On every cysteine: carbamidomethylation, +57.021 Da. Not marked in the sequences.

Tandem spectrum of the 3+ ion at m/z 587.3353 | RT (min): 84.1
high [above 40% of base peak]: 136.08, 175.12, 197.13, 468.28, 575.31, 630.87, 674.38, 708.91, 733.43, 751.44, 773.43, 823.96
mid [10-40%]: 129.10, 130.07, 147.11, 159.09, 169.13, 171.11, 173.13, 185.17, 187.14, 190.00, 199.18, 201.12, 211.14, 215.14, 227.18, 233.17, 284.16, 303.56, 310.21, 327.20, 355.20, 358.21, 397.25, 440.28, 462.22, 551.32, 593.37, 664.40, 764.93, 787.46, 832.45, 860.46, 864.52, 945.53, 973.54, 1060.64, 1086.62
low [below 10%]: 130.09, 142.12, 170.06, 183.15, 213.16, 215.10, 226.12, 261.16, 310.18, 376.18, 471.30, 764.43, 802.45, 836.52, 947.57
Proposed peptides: unknown
Observed mass: 1758.984 Da

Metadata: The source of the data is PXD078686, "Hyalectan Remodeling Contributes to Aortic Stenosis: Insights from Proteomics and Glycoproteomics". Origin (species): Homo sapiens. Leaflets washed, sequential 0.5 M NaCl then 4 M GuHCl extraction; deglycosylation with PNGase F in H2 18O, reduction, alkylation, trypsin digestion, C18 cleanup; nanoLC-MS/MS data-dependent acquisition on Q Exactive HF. Recorded for this sample: material: aortic valve leaflet; extract: 4 M guanidine hydrochloride extract (core matrisome), deglycosylated. The sample was digested using trypsin. Note that the data were acquired on Q Exactive HF with HCD fragmentation.